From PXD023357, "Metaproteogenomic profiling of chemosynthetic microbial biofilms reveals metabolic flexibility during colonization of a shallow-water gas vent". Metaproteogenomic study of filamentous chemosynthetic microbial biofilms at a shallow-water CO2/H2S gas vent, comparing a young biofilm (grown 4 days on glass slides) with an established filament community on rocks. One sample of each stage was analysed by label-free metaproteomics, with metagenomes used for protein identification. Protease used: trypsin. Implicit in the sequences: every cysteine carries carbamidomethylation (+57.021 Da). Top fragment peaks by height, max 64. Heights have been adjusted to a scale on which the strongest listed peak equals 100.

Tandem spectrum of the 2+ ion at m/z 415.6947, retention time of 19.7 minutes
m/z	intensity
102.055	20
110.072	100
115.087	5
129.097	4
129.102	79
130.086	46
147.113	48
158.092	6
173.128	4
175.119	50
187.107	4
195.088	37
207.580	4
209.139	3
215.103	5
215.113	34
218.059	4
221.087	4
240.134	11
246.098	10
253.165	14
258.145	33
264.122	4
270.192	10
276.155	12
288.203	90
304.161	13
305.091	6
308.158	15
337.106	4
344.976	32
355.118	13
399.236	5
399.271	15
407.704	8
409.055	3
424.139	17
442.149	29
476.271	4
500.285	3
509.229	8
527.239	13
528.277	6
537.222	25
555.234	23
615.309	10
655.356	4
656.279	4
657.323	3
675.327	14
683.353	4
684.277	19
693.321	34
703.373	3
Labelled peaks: 147.113 -> y1 +K, 276.155 -> y2 +E, 476.271 -> y4 +SL, 693.321 -> y6 +GC, 195.088 -> b2 +HG, 355.118 -> b3 +C, 442.149 -> b4 +S, 555.234 -> b5 +L, 684.277 -> b6 +E, 129.102 -> y1-H2O, 130.086 -> y1-NH3, 258.145 -> y2-H2O, 337.106 -> b3-H2O, 424.139 -> b4-H2O, 537.222 -> b5-H2O, 527.239 -> a5, 656.279 -> a6, 218.059 -> internal GC, 305.091 -> internal GCS, 102.055 -> imm(E), 110.072 -> imm(H)
Peptide candidates: {"HGCSLEK": "98%"}
Modifications: only the fixed ones
Monoisotopic mass: 829.3752 Da
Share of listed intensity explained: 58%
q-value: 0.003